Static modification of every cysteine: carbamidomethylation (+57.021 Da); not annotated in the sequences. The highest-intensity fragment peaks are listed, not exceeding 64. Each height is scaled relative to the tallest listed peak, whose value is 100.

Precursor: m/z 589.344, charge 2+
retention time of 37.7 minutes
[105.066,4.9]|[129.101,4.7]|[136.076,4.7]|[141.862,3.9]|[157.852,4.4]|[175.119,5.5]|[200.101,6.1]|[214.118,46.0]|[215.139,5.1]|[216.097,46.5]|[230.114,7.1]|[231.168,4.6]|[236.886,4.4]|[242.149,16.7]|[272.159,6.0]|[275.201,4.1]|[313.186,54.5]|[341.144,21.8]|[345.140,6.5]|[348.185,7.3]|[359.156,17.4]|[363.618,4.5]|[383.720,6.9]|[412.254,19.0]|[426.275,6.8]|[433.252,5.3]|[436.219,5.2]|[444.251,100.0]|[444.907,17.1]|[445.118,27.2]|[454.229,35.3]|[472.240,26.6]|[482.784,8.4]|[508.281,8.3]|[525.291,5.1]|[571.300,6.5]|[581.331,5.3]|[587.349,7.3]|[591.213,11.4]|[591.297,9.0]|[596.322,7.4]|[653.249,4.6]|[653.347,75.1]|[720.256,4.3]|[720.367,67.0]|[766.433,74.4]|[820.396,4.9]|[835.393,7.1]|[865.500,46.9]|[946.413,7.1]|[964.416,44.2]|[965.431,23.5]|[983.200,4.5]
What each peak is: 175.119 y1; 525.291 y4; 596.322 y5; 653.347 y6; 766.433 y7; 383.720 y7++; 865.500 y8; 433.252 y8++; 482.784 y9++; 214.118 b2; 313.186 b3; 412.254 b4; 242.149 internal LGA
Assignment: VNVVLGAHNVR
Confidence: 99%
Close rivals: n/a
Modified residues: none
Molecular formula: C51H88N18O14
Monoisotopic mass: 1176.6727 Da
Explained intensity: 38%
Bonds covered: 7 of 10
Peptide ends: one end was not made by the enzyme

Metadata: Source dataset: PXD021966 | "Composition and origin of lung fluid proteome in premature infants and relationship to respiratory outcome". Sampled organism(s): Homo sapiens. Sample details: material: tracheal aspirate; clinical group: intubated premature infant with lung injury. The digest was prepared with trypsin. The peptide ions were fragmented by HCD; the mass spectrometer was Q Exactive.